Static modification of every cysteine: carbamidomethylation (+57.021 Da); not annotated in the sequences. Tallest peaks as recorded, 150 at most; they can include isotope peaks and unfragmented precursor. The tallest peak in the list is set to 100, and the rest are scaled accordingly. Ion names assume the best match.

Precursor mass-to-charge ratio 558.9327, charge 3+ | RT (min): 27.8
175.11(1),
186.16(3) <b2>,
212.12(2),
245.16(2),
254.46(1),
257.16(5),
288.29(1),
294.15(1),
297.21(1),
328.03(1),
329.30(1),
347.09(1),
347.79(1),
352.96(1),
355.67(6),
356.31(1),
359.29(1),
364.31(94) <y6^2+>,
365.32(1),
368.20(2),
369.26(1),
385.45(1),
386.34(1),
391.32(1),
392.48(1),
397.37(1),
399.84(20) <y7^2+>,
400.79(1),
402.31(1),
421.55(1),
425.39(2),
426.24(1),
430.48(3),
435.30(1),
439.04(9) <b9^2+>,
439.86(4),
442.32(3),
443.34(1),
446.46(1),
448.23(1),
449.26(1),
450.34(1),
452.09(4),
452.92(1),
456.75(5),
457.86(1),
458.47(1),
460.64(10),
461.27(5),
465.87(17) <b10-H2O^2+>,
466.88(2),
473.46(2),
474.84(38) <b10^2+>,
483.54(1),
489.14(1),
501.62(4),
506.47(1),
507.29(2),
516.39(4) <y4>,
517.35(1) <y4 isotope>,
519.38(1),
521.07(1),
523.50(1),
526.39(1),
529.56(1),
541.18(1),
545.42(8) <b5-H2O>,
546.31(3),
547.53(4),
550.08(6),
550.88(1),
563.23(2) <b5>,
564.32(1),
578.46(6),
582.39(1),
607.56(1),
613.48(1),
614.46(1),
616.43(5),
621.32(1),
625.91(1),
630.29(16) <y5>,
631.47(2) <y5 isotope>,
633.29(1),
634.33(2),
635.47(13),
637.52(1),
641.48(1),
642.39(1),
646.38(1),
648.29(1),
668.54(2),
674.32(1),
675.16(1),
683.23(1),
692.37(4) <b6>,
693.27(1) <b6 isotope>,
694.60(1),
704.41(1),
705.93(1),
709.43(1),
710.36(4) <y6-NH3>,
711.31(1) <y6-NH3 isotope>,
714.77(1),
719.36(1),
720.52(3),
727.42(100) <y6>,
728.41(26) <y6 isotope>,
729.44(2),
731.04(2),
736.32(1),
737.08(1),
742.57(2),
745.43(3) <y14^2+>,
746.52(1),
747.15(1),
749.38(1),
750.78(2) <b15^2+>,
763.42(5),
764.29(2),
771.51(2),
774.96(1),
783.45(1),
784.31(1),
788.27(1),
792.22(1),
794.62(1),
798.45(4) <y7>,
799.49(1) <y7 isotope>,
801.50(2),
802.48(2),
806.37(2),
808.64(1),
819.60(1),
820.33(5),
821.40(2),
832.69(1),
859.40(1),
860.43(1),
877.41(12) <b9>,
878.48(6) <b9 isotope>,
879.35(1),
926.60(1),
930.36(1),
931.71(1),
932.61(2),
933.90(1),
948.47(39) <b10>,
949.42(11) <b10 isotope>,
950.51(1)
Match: GKFDDEGGAAPNNNLR
Confidence: 99%
Formula: C69H107N23O26
Theoretical neutral mass: 1673.7758 Da
Precursor mass error: +0.3 ppm
Explained intensity: 68%
Cleavages seen: 8 of 15
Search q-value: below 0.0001
Source protein: Uncharacterized protein (NWMN_1645, A0A0H3K8U0)
Residues: 107-122
Taxon: Staphylococcus aureus
Observed mass: 1673.776 Da

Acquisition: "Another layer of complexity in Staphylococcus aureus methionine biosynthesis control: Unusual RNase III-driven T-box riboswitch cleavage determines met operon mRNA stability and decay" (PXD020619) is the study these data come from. Sample origin: Staphylococcus aureus subsp. aureus str. Newman. Conditions of this sample: strain: Newman; material: cells; medium: chemically defined medium without methionine; treatment: methionine addition after methionine deprivation; dose: 10 mM methionine; time: 240 min after methionine addition; method: Orbitrap Elite, label-free. Enzyme: trypsin. Peptide fragmentation: CID. The fragment scans are low resolution (about ±0.5 m/z).